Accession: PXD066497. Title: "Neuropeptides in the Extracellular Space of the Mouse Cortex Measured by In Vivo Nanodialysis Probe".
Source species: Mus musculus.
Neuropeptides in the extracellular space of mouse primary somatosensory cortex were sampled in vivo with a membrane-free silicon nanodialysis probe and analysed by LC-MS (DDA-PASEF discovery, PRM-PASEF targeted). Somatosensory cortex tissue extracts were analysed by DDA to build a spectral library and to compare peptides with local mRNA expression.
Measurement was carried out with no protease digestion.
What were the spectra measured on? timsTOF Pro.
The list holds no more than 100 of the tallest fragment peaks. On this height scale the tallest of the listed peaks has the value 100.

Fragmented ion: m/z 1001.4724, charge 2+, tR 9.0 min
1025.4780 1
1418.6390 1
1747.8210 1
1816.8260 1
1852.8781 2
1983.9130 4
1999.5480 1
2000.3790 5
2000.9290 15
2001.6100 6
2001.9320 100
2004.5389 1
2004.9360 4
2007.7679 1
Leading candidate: IAQDNEPEKPVADSETKM
Posterior probability: 60%
Peak annotations: 1025.4780 [b9], 1852.8781 [b17], 2001.9320 [p]